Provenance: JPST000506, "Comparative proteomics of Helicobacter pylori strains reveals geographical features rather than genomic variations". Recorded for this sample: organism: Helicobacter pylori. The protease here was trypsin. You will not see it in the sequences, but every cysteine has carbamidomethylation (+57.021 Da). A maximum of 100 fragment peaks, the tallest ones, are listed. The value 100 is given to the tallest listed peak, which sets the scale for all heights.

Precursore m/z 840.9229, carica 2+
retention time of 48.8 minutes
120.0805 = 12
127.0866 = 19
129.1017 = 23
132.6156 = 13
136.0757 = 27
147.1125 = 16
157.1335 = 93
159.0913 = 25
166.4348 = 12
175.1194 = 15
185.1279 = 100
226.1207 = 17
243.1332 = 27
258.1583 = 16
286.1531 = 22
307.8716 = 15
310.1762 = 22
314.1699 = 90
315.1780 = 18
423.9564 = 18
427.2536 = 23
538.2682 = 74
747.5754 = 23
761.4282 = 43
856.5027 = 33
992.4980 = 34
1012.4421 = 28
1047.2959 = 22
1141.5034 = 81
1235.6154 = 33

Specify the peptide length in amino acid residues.
14 residues.

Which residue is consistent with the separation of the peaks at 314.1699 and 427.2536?
Observed difference: 113.0837. Matching residue: leucine or isoleucine (L/I). Residue mass: 113.0841.

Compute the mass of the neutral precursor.
From (m/z − 1.00728) × 2 we get 1679.831 Da.

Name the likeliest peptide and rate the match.
ALELLESLNCPMYK
Reliability: 0.99
Lower-ranked matches: none found

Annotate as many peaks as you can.
129.1017 (y1-H2O) | 136.0757 (imm(Y)) | 147.1125 (y1) | 157.1335 (a2) | 185.1279 (b2) | 243.1332 (internal-LE) | 310.1762 (y2) | 314.1699 (b3) | 315.1780 (b3 isotope) | 427.2536 (b4) | 538.2682 (y4) | 1141.5034 (y9)

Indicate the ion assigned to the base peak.
m/z 185.1279 is identified as b2, representing the first 2 residues (AL), charge 1+.